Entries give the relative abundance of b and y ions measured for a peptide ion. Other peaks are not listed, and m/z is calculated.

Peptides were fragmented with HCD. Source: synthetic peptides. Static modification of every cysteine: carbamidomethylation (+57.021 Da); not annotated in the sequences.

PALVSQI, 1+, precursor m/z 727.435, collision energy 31
169.097 38 b2
260.160 5 y2
282.181 100 b3
347.193 7 y3
381.250 28 b4
446.261 3 y4
468.282 11 b5
559.345 1 y5
596.340 6 b6

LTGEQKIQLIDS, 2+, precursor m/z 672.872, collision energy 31
106.050 8 y1
215.139 94 b2
221.077 81 y2
334.161 19 y3
401.203 17 b4
449.753 56 b8(2+)
506.295 33 b9(2+)
529.262 16 b5
657.357 40 b6
770.441 43 b7
898.499 98 b8
1011.583 100 b9
1124.667 21 b10
1130.605 35 y10

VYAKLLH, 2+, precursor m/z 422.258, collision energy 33
156.077 100 y1
255.674 1 y4(2+)
263.139 22 b2
269.161 50 y2
291.192 6 y5(2+)
334.176 3 b3
372.724 42 y6(2+)
382.245 28 y3
462.271 2 b4
510.340 29 y4
575.355 6 b5
581.377 79 y5
688.439 2 b6
744.440 33 y6

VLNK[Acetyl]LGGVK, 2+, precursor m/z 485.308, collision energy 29
147.113 7 y1
213.160 27 b2
303.203 3 y3
327.203 4 b3
360.224 17 y4
379.232 3 y7(2+)
435.774 13 y8(2+)
473.308 20 y5
497.308 4 b4
643.414 20 y6
757.457 100 y7
870.541 21 y8

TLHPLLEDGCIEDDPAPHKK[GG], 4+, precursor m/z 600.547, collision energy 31
215.139 16 b2
261.156 12 y1
312.185 18 y4(2+)
338.213 5 b6(2+)
352.198 30 b3
389.251 14 y2
396.230 70 y6(2+)
402.734 7 b7(2+)
421.882 5 y10(3+)
453.743 21 y7(2+)
460.248 10 b8(2+)
475.226 6 y11(3+)
488.759 10 b9(2+)
511.257 30 y8(2+)
526.310 11 y3
562.335 27 b5
568.774 8 b10(2+)
575.778 100 y9(2+)
623.362 73 y4
632.320 95 y10(2+)
675.419 35 b6
694.399 6 y5
712.335 18 y11(2+)
740.846 20 y12(2+)
791.452 58 y6
798.360 18 y13(2+)
804.461 24 b7
906.479 8 y7
919.488 18 b8
976.510 29 b9
1021.506 14 y8
1136.541 28 b10
1150.549 8 y9

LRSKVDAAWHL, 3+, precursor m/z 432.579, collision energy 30
132.102 24 y1
243.163 10 b4(2+)
269.161 86 y2
270.192 18 b2
292.698 69 b5(2+)
350.211 55 b6(2+)
357.224 7 b3
385.730 8 b7(2+)
421.248 15 b8(2+)
455.240 31 y3
470.256 8 y8(2+)
485.319 100 b4
514.288 10 b9(2+)
526.277 27 y4
582.817 26 b10(2+)
584.388 20 b5
597.314 35 y5
699.415 8 b6
712.341 47 y6
841.489 8 b8
1027.568 12 b9

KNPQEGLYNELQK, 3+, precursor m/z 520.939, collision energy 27
147.113 12 y1
259.153 1 y4(2+)
275.171 9 y2
299.153 5 b5(2+)
316.174 3 y5(2+)
327.664 12 b6(2+)
340.198 12 b3
384.206 5 b7(2+)
388.255 14 y3
397.706 28 y6(2+)
454.248 4 y7(2+)
465.738 3 b8(2+)
468.257 11 b4
517.298 17 y4
587.280 4 b10(2+)
597.299 11 b5
631.341 79 y5
654.321 77 b6
659.836 2 y11(2+)
767.405 76 b7
794.404 100 y6
907.488 9 y7
930.468 7 b8
964.510 6 y8
1044.511 2 b9
1173.553 2 b10

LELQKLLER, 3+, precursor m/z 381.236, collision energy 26
175.119 28 y1
243.134 43 b2
265.668 1 y4(2+)
304.162 22 y2
329.716 13 y5(2+)
356.218 4 b3
393.745 17 y6(2+)
417.246 64 y3
450.287 93 y7(2+)
484.277 3 b4
514.809 95 y8(2+)
530.330 79 y4
612.372 4 b5
658.425 100 y5
725.456 4 b6
786.483 21 y6

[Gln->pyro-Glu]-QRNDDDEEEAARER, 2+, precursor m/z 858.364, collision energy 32
175.119 61 y1
268.140 15 b2
304.162 10 y2
382.183 7 b3
460.263 3 y3
495.236 8 y8(2+)
497.210 78 b4
552.749 4 y9(2+)
602.337 14 y5
610.263 6 y10(2+)
612.237 100 b5
706.787 7 b12(2+)
724.798 6 y12(2+)
727.264 74 b6
731.379 10 y6
771.309 44 b13(2+)
856.307 13 b7
860.422 12 y7
985.349 11 b8
989.465 41 y8
1104.492 50 y9
1114.392 11 b9
1219.519 30 y10
1334.546 3 y11
1412.567 10 b12
1541.610 13 b13

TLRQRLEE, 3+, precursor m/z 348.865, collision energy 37
148.060 48 y1
215.139 14 b2
328.204 100 b5(2+)
371.240 19 b3
384.746 67 b6(2+)
415.728 12 y6(2+)
449.267 11 b7(2+)
472.270 18 y7(2+)
499.299 26 b4
546.288 7 y4
674.347 9 y5

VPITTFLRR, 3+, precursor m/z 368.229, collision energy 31
175.119 20 y1
197.128 4 b2
296.190 2 y4(2+)
331.220 1 y2
346.714 7 y5(2+)
397.238 98 y6(2+)
444.304 1 y3
453.780 100 y7(2+)
502.306 76 y8(2+)
591.373 3 y4
692.420 4 y5
793.468 8 y6
906.552 1 y7